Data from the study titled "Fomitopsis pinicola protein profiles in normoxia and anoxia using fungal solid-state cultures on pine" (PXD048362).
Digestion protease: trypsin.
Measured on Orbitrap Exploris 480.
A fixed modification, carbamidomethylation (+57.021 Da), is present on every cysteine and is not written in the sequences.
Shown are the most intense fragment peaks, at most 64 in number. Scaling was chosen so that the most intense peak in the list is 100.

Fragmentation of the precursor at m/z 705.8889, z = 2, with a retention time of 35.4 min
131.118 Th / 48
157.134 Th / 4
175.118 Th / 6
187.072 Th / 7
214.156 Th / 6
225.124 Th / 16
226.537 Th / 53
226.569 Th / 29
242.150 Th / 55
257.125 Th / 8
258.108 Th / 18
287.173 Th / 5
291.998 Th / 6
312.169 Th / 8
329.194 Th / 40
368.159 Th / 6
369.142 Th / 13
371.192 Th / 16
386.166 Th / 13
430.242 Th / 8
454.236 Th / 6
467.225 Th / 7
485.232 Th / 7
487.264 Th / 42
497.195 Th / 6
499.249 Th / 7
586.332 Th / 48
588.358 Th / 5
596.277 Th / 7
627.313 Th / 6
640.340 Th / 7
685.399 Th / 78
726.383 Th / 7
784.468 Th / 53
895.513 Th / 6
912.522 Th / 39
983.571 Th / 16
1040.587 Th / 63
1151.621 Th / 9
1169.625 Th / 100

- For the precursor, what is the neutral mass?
  1409.763 Da = 2 × (m/z − 1.00728).

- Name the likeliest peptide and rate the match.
  * LQEGAQVVVGTPGR: 99%

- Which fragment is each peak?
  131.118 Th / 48 [?]
157.134 Th / 4 [?]
175.118 Th / 6 [y1]
187.072 Th / 7 [int(EG)]
214.156 Th / 6 [a2]
225.124 Th / 16 [b2-NH3]
226.537 Th / 53 [?]
226.569 Th / 29 [?]
242.150 Th / 55 [b2]
257.125 Th / 8 [int(GAQ)]
258.108 Th / 18 [int(QE)]
287.173 Th / 5 [?]
291.998 Th / 6 [?]
312.169 Th / 8 [y3-NH3]
329.194 Th / 40 [y3]
368.159 Th / 6 [?]
369.142 Th / 13 [?]
371.192 Th / 16 [b3]
386.166 Th / 13 [int(QEGA)]
430.242 Th / 8 [y4]
454.236 Th / 6 [?]
467.225 Th / 7 [?]
485.232 Th / 7 [?]
487.264 Th / 42 [y5]
497.195 Th / 6 [?]
499.249 Th / 7 [b5]
586.332 Th / 48 [y6]
588.358 Th / 5 [?]
596.277 Th / 7 [?]
627.313 Th / 6 [b6]
640.340 Th / 7 [y13-H2O 2+]
685.399 Th / 78 [y7]
726.383 Th / 7 [b7]
784.468 Th / 53 [y8]
895.513 Th / 6 [y9-NH3]
912.522 Th / 39 [y9]
983.571 Th / 16 [y10]
1040.587 Th / 63 [y11]
1151.621 Th / 9 [y12-H2O]
1169.625 Th / 100 [y12]

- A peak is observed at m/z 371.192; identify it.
  That's b3 at m/z 371.192, in other words the first 3 residues (LQE), charge 1+.